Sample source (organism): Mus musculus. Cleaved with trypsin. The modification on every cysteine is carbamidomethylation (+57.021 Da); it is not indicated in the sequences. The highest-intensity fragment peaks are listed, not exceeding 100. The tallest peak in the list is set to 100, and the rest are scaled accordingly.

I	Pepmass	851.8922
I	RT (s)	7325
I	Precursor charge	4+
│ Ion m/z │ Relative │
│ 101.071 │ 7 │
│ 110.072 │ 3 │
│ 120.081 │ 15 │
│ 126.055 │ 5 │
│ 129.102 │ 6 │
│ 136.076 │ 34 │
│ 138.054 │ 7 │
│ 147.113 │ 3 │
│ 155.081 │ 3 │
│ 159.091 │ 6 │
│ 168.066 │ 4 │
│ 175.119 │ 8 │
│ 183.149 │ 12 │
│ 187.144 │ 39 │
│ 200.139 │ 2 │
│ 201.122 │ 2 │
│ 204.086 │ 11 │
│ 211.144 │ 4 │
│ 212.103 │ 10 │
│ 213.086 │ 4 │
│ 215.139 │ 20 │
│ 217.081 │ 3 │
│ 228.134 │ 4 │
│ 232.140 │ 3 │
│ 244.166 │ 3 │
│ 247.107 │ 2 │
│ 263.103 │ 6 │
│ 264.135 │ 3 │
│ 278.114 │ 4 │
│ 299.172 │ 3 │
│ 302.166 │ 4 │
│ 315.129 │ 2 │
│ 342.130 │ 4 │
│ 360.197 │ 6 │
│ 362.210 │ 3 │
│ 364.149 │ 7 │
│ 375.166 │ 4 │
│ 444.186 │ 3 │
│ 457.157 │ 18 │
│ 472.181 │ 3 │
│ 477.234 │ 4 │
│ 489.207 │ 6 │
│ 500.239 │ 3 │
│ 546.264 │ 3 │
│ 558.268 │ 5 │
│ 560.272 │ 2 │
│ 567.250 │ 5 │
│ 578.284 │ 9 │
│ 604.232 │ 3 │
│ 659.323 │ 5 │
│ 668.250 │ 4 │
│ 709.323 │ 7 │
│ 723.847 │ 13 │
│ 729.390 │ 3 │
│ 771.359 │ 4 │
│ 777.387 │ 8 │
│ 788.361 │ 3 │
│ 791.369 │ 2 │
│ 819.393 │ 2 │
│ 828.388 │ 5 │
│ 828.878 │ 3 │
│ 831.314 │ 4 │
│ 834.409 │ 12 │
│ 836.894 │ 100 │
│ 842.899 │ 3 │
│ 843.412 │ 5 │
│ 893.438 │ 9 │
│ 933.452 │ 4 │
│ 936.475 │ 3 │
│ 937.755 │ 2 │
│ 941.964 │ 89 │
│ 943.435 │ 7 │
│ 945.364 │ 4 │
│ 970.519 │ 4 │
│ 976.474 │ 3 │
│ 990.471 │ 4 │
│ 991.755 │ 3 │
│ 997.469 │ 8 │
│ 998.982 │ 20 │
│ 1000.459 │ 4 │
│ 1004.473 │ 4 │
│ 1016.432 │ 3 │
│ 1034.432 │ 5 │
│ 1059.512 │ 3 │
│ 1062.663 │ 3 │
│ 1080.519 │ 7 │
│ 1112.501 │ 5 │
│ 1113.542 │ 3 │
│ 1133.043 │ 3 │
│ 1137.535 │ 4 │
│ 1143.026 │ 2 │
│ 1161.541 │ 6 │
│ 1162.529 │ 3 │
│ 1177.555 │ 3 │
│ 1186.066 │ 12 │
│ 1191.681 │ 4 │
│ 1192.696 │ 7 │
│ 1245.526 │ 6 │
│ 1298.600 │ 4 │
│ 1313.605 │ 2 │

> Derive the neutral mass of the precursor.
3403.540 Da, from (m/z − 1.00728) × 4.

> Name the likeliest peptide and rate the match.
1. TIFDTPDEDPNYNPLPEERPGGFAWGEGQR	firm, 99%

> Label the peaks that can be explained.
{"101.071": "imm(Q)", "120.081": "imm(F)", "136.076": "imm(Y)", "155.081": "int PG", "159.091": "imm(W)", "175.119": "y1", "183.149": "int PL-CO", "187.144": "a2", "211.144": "int PL", "212.103": "int PN", "213.086": "int PD", "215.139": "b2", "217.081": "int DT", "263.103": "int FD", "278.114": "int NY", "315.129": "int EGQ", "342.130": "int PDE", "360.197": "y3", "362.210": "b3", "364.149": "int FDT", "375.166": "int PNY", "444.186": "int AWGE", "457.157": "int PDED", "477.234": "b4", "489.207": "int PNYN", "546.264": "y5", "558.268": "y15^3+", "560.272": "b5-H2O", "578.284": "b5", "659.323": "y12^2+", "668.250": "int PDEDPN", "723.847": "y13^2+", "788.361": "y14^2+", "828.388": "y15-NH3^2+", "836.894": "y15^2+", "893.438": "y16^2+", "933.452": "y17-NH3^2+", "941.964": "y17^2+", "990.471": "y18-NH3^2+", "998.982": "y18^2+", "1016.432": "b9-H2O", "1034.432": "b9", "1080.519": "y19^2+", "1137.535": "y20^2+", "1161.541": "y11", "1162.529": "b20-NH3^2+", "1177.555": "y21-NH3^2+", "1186.066": "y21^2+", "1245.526": "b11"}
Probably mixed in: QYFIQAHEIQWDYGPIGYDGR [z=3] - y2 232.140, y5 567.250, y7 777.387, y8 834.409, y9 997.469, y10 1112.501